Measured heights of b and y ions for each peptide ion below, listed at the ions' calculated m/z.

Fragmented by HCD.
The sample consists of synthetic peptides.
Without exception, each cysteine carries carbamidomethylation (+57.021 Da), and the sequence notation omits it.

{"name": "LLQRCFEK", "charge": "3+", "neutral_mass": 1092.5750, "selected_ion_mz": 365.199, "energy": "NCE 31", "x": [147.1128, 227.1754, 276.1554, 370.1814, 423.2238, 434.2107, 490.7527, 583.2545, 867.4141], "i": [76, 7, 16, 6, 6, 72, 100, 9, 16], "assignment": ["y1", "b2", "y2", "y5++", "y3", "y6++", "y7++", "y4", "y6"]}

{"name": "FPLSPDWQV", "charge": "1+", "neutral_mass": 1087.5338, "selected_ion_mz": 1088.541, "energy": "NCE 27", "x": [358.2125, 432.2242, 445.2445, 644.3038, 657.3243, 731.3359, 843.4036, 941.4727, 971.4622], "i": [4, 8, 13, 100, 22, 39, 29, 17, 35], "assignment": ["b3", "y3", "b4", "y5", "b6", "y6", "b7", "y8", "b8"]}

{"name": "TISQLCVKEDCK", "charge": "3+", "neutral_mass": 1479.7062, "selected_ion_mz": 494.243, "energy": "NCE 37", "x": [147.1128, 215.1390, 307.1435, 340.1576, 389.6918, 422.1704, 469.7072, 526.2492, 551.2130, 633.7945, 679.3079, 778.3763, 938.4070, 1051.4911], "i": [23, 29, 100, 1, 1, 21, 14, 18, 42, 16, 54, 36, 46, 40], "assignment": ["y1", "b2", "y2", "y5++", "y6++", "y3", "y7++", "y8++", "y4", "y10++", "y5", "y6", "y7", "y8"]}

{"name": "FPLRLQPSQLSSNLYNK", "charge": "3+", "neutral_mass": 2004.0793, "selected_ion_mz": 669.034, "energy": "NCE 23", "x": [147.1128, 245.1284, 261.1557, 378.2318, 424.2191, 470.2742, 533.7800, 534.3035, 590.8455, 625.8224, 634.3615, 738.3781, 755.4563, 791.4410, 825.4101, 872.9727, 880.9863, 929.5127, 929.9941, 938.4942, 1066.5527, 1250.6376], "i": [23, 34, 7, 39, 8, 32, 10, 61, 91, 57, 34, 39, 55, 13, 100, 24, 27, 13, 29, 41, 15, 13], "assignment": ["y1", "b2", "y2", "b6++", "y3", "b8++", "y9++", "b9++", "b10++", "y11++", "b11++", "y6", "b6", "b14++", "y7", "b15++", "y15++", "y16++", "b16++", "y8", "y9", "y11"]}